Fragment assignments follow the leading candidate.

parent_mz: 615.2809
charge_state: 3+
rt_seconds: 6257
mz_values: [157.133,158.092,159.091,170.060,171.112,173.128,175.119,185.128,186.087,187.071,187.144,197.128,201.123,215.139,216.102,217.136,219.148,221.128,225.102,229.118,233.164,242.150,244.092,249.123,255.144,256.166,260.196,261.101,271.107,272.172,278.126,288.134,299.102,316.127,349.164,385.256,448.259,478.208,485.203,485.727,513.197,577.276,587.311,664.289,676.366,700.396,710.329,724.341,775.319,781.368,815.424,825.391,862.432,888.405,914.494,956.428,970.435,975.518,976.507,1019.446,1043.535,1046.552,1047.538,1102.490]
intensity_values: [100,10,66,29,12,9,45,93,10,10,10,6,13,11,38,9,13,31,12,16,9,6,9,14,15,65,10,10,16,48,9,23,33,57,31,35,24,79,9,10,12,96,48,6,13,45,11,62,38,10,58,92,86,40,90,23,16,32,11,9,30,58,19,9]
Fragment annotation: 175.119 -> y1, 278.126 -> y2, 349.164 -> y3, 478.208 -> y4, 577.276 -> y5, 724.341 -> y6, 825.391 -> y7, 956.428 -> y8, 775.319 -> b8, 888.405 -> b9, 1019.446 -> b10, 158.092 -> y1-NH3, 261.101 -> y2-NH3, 1102.490 -> b11-H2O
Match: GSSDDKGQLMTFVEACR, firm
Chemical formula: C75H122N22O28S2; Share of listed intensity explained: 28%; Bond coverage: 9 of 16; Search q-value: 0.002; From protein: Peptidase, M20/M25/M40 family (SPO2597, Q5LQ96); Precursor neutral mass: 1842.821 Da; Residues the ladder does not order: G1-Q8

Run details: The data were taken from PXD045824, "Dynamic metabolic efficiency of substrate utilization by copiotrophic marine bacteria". Organisms in this study: Alteromonas macleodii and Ruegeria pomeroyi DSS-3. Conditions of this sample: strain: DSS-3; material: cells; medium: acetate. The protein sample was treated with trypsin for digestion. The instrument was Orbitrap Fusion.